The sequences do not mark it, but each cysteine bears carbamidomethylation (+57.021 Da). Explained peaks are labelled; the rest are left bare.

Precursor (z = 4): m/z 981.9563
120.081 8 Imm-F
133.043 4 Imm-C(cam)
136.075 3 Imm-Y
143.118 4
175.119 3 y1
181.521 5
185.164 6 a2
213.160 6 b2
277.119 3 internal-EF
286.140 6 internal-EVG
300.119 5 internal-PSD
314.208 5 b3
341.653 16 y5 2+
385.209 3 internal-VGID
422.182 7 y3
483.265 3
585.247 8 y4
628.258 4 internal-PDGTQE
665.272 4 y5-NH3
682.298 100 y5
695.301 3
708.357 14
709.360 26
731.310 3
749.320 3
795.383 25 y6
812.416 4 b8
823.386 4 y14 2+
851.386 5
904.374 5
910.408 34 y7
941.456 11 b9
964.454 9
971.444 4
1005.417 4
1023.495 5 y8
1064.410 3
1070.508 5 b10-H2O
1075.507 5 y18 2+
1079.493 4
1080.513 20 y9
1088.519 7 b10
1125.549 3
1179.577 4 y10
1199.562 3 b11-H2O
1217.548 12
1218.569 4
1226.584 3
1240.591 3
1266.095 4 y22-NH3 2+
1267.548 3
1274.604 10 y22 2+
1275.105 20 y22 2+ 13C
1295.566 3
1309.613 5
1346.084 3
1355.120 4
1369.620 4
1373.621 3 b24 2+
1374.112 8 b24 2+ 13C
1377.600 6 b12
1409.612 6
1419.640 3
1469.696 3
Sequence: LVTPDGTQEFECPSDVYILDHAEEVGIDLPYSCR (99%)
Formula: C171H258N42O60S2 | Calculated mass: 3923.7870 Da | Precursor mass error: +2.3 ppm | Intensity explained: 71% | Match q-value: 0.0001 | Precursor neutral mass: 3923.796 Da

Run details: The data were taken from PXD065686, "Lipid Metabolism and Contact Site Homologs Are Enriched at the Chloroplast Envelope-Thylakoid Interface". The sample material stems from Lathyrus oleraceus. Recorded for this sample: material: chloroplast membrane fraction; extract: sucrose gradient membrane fraction, in-gel tryptic digest. Digested with trypsin. The mass spectrometer was Orbitrap Eclipse.